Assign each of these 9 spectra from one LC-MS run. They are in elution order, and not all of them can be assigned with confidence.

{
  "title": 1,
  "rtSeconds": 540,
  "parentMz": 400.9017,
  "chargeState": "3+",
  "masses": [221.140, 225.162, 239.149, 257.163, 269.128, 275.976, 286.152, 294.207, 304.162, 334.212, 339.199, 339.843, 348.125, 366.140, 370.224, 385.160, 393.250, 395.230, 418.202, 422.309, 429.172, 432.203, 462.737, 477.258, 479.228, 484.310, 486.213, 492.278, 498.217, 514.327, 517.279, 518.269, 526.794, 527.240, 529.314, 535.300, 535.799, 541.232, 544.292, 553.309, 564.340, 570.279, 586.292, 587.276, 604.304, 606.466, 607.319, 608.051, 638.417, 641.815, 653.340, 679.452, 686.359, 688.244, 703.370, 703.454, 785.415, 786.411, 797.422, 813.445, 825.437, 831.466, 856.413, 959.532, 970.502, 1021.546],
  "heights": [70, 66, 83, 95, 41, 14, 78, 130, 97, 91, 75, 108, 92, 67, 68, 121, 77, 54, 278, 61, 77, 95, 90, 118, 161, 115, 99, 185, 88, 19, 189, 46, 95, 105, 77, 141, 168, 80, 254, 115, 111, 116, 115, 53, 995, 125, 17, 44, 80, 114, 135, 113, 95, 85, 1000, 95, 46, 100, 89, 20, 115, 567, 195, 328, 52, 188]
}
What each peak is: y2 +ER (304.162), y3 +N (418.202), y4 +V (517.279), y5 +S (604.304), y6 +V (703.370), y7 +K (831.466), y8 +Q (959.532), y2-H2O (286.152), y5-H2O (586.292), y5-NH3 (587.276), y6-NH3 (686.359), y7-H2O (813.445), y9-H2O^2 (535.300), y9-NH3^2 (535.799), b2-NH3 (225.162), b6-NH3^2 (334.212), precursor-NH3^3 (395.230)
Interpretation: LKQKVSVNER 0.90
Mods: none
Share of listed intensity explained: 48%
Bond coverage: 7 of 9

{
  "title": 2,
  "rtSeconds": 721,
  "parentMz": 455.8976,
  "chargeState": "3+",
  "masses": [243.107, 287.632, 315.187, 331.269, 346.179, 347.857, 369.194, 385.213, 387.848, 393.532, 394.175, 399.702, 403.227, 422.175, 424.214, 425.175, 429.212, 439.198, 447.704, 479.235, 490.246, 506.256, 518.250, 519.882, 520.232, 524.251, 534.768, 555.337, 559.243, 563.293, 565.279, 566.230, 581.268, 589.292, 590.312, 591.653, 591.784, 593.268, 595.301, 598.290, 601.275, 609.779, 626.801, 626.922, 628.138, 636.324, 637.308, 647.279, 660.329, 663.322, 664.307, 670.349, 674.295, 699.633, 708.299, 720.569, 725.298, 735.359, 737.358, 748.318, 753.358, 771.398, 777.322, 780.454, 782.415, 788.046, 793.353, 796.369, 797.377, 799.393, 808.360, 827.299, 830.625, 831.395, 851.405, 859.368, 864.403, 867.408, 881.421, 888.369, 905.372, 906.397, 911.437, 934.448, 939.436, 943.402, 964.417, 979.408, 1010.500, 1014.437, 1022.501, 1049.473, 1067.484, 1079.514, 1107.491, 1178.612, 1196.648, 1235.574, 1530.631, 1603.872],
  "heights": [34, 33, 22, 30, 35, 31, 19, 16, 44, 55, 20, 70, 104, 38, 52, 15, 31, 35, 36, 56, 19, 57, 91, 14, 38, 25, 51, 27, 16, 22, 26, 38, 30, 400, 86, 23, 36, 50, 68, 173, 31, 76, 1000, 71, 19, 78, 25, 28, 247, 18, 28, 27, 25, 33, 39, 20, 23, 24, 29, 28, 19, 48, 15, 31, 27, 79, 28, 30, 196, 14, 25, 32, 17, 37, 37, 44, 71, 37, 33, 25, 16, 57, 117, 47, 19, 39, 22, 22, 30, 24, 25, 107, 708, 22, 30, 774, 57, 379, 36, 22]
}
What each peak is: y4 (403.227), y5 +D (518.250), y6 +A (589.292), y7 +A (660.329), y8 +H (797.377), y9 +N (911.437), y10 +V (1010.500), y12^2 +QG (598.290), y13^2 +G (626.801), y9-NH3^2 (447.704), y13-NH3 (1235.574), b9-NH3 (831.395), b13-H2O^2 (601.275), internal GQG (243.107)
Interpretation: LGQGVNHAADQAGK 0.99
Mods: none
Share of listed intensity explained: 39%
Bond coverage: 9 of 13

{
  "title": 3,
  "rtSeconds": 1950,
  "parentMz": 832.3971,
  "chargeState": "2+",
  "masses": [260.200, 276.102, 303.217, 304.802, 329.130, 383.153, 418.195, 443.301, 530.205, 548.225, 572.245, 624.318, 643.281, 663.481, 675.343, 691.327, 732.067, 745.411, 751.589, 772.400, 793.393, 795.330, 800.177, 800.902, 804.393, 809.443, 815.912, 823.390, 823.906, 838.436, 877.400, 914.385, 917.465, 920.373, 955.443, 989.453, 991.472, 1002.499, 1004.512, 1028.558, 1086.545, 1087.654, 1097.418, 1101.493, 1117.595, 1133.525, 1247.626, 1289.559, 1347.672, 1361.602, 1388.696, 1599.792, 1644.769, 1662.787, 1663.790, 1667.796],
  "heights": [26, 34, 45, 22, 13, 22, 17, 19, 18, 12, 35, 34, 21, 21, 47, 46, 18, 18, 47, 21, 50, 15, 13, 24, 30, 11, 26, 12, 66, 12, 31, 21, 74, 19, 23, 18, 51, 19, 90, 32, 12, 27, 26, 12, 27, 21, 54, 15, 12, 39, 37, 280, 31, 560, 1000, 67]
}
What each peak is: y5 (675.343), y6 +E (804.393), y7 +L (917.465), y8 +S (1004.512), y9 +I (1117.595), y12 +AAE (1388.696), b2 +M[Oxidation]Q (276.102), b9 (989.453), b12 +EKD (1361.602), b3-H2O (329.130), b6-NH3 (643.281), b10-NH3 (1101.493), precursor-H2O^2 (823.390), precursor (1663.790)
Interpretation: M[Oxidation]QAAEISLEEKDQR 0.90
Mods: oxidation on M1
Share of listed intensity explained: 43%
Bond coverage: 7 of 13

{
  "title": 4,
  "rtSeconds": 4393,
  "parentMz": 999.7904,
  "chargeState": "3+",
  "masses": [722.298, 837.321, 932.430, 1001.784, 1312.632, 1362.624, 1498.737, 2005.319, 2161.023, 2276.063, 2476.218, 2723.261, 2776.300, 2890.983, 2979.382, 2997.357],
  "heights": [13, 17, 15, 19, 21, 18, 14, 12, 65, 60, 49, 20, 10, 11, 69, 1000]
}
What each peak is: y18 (2161.023), y19 +D (2276.063), y23^2 (1362.624), y24^3 +A (932.430), b7 (722.298), b8 +D (837.321), precursor (2997.357)
Interpretation: DSATM[Oxidation]SLDPEEEAEHPIKISYAQYEK 0.60

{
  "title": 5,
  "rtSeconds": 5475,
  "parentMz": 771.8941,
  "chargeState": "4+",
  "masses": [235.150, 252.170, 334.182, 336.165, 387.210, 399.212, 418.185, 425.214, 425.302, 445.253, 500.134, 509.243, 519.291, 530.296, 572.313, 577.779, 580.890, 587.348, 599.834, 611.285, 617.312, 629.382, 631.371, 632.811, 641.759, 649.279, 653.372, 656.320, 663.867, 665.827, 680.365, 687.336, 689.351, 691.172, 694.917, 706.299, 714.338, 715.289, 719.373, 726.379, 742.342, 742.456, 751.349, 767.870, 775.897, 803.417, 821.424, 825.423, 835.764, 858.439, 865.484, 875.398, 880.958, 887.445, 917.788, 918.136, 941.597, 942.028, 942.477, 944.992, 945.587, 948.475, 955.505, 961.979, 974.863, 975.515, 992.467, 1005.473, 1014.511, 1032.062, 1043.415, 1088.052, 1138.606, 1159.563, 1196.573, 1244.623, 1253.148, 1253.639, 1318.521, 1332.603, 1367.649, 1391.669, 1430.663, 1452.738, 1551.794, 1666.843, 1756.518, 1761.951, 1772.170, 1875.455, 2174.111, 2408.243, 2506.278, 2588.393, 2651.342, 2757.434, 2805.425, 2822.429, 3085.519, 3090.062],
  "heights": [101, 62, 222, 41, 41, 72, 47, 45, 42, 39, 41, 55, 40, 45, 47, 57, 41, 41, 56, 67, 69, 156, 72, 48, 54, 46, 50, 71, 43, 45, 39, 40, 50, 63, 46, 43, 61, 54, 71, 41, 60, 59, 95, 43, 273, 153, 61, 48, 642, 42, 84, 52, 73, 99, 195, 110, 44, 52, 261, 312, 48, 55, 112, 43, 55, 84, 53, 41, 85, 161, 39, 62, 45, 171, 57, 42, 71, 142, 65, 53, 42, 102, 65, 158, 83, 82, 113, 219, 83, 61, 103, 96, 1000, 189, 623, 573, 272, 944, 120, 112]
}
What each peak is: y15^2 (775.897), y17^2 +PL (880.958), y18^2 +Q (944.992), y21 +IGD (2174.111), y23 +PH (2408.243), y23^3 (803.417), y24^2 +P (1253.148), y24^3 (835.764), y26^3 +VM[Oxidation] (917.788), y27 +A (2822.429), b3 +YVA (334.182), b11 (1196.573), b19^2 (1014.511), y24-NH3^2 (1244.623), y28-NH3^2 (1452.738), b19-H2O^2 (1005.473), b25-H2O (2651.342), b27-H2O (2805.425), internal PPHI (445.253), y24^2 iso1 (1253.639)
Interpretation: YVAVM[Oxidation]PPHIGDQPLTGAYTVTLDGRGPSR 0.90
Mods: oxidation on M5
Share of listed intensity explained: 39%
Bond coverage: 9 of 28

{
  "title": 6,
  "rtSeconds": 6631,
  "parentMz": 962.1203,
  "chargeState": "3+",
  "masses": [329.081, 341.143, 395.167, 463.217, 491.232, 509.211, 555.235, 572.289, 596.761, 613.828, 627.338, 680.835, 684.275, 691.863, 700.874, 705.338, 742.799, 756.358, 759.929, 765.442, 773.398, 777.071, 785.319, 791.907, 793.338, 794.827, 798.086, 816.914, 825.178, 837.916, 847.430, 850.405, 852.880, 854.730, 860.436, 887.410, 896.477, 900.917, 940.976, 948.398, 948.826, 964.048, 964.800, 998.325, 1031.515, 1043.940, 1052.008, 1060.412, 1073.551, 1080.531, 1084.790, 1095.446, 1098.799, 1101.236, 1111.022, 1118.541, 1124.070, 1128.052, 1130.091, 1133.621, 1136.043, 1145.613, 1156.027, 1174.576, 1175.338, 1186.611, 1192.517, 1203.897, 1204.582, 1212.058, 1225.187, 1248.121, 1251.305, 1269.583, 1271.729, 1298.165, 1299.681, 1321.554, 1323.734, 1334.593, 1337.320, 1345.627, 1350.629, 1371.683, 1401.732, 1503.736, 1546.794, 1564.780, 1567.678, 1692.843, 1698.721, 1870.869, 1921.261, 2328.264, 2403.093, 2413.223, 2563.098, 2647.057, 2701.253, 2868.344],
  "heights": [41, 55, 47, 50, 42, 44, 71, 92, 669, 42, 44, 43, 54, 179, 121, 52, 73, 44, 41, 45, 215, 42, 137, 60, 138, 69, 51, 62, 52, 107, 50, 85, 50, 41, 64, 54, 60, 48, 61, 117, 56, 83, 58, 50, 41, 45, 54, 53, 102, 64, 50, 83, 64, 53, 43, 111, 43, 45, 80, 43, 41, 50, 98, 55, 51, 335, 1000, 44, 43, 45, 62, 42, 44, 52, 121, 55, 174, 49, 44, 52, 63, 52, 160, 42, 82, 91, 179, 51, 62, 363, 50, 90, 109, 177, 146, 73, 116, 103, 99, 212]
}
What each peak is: y6 (684.275), y7 +T (785.319), y8 +Y (948.398), y9 +F (1095.446), y10 +P (1192.517), y10^2 (596.761), y11 +E (1321.554), y13^2 +TY (793.338), y14 +I (1698.721), y22^2 (1350.629), b4 (463.217), b6 +IE (705.338), b10 (1186.611), b11 +I (1299.681), b12^2 +T (700.874), b14 +YE (1692.843), y13-H2O (1567.678), b12-H2O^2 (691.863), b13-NH3 (1546.794), b13-H2O^2 (773.398), b14-H2O^2 (837.916), b19-NH3^2 (1136.043)
Interpretation: AIYDIERPDLITYEPFYTSGYDDK 0.99
Mods: none
Share of listed intensity explained: 46%
Bond coverage: 12 of 23

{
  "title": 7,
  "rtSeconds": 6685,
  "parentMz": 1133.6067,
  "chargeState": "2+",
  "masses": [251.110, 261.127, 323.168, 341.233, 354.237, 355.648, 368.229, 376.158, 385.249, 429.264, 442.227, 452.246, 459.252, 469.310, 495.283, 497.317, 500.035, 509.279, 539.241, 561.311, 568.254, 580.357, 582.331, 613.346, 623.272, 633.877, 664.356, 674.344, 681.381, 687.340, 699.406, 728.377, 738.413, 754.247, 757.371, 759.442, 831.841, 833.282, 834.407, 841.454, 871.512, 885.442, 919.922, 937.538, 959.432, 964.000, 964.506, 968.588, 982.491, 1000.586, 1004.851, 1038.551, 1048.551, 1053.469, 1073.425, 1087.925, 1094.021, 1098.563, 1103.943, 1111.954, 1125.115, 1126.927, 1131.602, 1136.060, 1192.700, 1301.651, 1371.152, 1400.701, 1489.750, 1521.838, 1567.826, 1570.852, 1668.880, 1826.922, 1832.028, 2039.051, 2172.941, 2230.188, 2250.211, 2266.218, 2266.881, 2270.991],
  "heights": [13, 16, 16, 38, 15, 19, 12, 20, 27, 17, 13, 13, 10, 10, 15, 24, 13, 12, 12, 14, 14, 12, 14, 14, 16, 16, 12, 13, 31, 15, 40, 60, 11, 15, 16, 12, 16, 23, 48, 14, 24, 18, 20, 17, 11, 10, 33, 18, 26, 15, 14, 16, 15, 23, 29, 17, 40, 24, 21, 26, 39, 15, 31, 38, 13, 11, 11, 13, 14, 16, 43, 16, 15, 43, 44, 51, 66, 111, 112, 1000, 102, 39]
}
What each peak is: y3 +LPR (385.249), y5 +NN (613.346), y6 +D (728.377), y7 +L (841.454), y14 (1567.826), y15 +T (1668.880), y17 +GT (1826.922), b5 (497.317), b7 +TT (699.406), y3-NH3 (368.229), b7-H2O (681.381), b8-H2O (738.413), b15-NH3 (1521.838), precursor-NH3^2 (1125.115), precursor (2266.218)
Interpretation: NILVGTTGPIM[Oxidation]AQLLDNNLPR 0.90
Mods: oxidation on M11
Share of listed intensity explained: 46%
Bond coverage: 8 of 20

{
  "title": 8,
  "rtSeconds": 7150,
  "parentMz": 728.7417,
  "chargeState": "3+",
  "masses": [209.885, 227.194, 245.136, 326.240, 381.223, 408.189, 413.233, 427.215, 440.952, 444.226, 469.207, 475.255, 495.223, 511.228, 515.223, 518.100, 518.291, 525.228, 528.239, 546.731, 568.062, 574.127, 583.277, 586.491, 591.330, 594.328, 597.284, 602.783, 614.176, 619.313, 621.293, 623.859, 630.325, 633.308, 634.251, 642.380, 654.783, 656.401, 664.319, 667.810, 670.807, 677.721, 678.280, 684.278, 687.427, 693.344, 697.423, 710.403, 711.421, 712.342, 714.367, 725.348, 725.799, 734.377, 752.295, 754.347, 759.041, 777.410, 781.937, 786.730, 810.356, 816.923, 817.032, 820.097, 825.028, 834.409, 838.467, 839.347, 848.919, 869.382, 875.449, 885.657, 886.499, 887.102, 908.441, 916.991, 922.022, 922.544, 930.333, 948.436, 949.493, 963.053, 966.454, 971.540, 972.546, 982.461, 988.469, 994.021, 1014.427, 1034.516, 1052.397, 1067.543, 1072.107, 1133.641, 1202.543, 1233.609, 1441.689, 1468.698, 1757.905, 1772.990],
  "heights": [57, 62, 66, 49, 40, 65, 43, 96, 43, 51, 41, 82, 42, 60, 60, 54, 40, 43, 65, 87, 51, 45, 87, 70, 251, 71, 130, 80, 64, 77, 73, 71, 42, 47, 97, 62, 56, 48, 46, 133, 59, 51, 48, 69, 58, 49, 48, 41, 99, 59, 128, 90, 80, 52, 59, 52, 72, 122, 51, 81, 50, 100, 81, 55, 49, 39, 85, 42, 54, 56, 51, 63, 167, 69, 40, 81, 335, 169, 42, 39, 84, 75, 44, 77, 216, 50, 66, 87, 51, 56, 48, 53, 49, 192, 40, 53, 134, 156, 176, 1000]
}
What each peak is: y6 (734.377), y8 +KS (949.493), y8^2 (475.255), y10 +AI (1133.641), y11^2 +I (623.859), y16^2 (886.499), y17^2 +A (922.022), y18^2 +V (971.540), b4 (413.233), b7 +PIS (710.403), y5-H2O (619.313), y18-NH3^2 (963.053)
Interpretation: LEVAPISDIIAIKSPDTFVR 0.90
Mods: none
Share of listed intensity explained: 15%
Bond coverage: 8 of 19

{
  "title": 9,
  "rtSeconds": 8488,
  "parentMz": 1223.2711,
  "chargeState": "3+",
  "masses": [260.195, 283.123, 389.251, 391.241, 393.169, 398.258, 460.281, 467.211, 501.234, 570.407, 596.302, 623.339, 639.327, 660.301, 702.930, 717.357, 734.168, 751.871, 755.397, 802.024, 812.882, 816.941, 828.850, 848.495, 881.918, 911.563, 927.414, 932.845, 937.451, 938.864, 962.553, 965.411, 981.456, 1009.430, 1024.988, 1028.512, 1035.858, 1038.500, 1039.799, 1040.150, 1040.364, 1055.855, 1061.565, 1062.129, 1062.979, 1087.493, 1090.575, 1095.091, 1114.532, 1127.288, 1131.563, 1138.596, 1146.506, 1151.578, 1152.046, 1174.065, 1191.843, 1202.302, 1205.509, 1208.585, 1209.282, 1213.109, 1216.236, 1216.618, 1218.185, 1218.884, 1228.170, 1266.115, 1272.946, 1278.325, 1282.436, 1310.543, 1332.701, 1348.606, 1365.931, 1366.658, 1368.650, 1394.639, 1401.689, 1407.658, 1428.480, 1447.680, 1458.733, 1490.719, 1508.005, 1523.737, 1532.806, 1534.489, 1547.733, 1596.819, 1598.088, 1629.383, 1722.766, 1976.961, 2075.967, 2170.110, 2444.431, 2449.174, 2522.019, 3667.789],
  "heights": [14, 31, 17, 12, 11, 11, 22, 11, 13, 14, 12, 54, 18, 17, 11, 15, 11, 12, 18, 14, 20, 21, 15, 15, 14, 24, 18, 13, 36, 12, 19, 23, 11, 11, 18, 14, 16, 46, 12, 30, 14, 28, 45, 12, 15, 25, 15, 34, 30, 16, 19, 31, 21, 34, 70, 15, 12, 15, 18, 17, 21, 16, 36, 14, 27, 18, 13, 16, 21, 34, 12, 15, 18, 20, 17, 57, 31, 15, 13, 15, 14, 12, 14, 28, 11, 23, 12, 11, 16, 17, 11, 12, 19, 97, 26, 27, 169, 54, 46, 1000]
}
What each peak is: y2 +LK (260.195), y4 +AE (460.281), y5 +Y (623.339), y8 +DQA (937.451), y12 (1366.658), y24^2 (1332.701), b13 (1348.606), b17^2 (881.918), b19 +DV (1976.961), b20 +V (2075.967), b20^2 (1038.500), b22^2 +II (1151.578), b23^2 +N (1208.585), b24^2 +D (1266.115), y22-NH3^2 (1216.618), precursor (3667.789)
Interpretation: LAAAQADM[Oxidation]ESSKEPGLFDVVIINDSLDQAYAELK 0.90
Mods: oxidation on M8
Share of listed intensity explained: 46%
Bond coverage: 12 of 33

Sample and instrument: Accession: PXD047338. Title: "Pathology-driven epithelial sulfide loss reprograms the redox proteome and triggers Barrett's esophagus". This one is from Homo sapiens. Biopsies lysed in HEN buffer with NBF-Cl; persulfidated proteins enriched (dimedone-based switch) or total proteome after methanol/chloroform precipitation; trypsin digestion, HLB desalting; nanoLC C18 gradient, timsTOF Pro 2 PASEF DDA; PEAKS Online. The sample: material: esophageal biopsy. The protein sample was treated with trypsin for digestion. Which instrument? timsTOF Pro 2.